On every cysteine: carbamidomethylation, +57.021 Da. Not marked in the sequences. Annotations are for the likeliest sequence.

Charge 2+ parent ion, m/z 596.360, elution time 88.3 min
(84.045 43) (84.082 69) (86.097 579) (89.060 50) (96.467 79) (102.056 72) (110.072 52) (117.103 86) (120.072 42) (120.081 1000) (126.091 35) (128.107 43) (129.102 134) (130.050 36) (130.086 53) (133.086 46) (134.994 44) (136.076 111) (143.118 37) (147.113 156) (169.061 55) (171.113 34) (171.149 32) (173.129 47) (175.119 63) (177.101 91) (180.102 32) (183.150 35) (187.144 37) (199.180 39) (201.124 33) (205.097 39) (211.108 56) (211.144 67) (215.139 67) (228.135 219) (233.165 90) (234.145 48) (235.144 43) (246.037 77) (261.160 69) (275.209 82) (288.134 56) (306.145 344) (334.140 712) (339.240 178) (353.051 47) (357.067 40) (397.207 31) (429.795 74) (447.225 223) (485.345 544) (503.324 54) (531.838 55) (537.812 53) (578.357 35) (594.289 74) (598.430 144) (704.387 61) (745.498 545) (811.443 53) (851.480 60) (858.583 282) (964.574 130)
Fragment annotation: 147.113 = y1, 275.209 = y2, 485.345 = y4, 598.430 = y5, 745.498 = y6, 858.583 = y7, 429.795 = y7++, 503.324 = y8++, 531.838 = y9++, 130.050 = b1, 334.140 = b3, 447.225 = b4, 594.289 = b5, 129.102 = y1-H2O, 130.086 = y1-NH3, 169.061 = b2-H2O, 102.056 = a1, 306.145 = a3, 177.101 = internal-GF-CO, 183.150 = internal-IP-CO, 205.097 = internal-GF, 211.144 = internal-IP, 233.165 = internal-FI-CO, 261.160 = internal-FI, 339.240 = internal-PLK, 84.082 = immonium K-NH3, 86.097 = immonium L/I, 120.081 = immonium F
ID: (ac)-SGFIFIPLKK
Confidence in the match: high
Modified residues: acetylation on the N-terminus
Calculated monoisotopic mass: 1190.7063 Da
Explained intensity: 74%
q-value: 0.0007
Protein: Alx-1 (WBGene00104791, A0A2A6BB52)
Protein positions: 2-11
Residues whose order the peaks leave open: P7-L8

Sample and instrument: Species in the dataset: Caenorhabditis briggsae and Pristionchus pacificus. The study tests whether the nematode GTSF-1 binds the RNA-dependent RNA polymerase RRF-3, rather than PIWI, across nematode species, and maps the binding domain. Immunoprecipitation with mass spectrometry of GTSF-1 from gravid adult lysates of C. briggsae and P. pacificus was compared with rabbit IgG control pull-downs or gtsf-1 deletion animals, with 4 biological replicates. Enzyme used for proteolysis: trypsin. Mass spectrometer Q Exactive Plus, fragmentation HCD.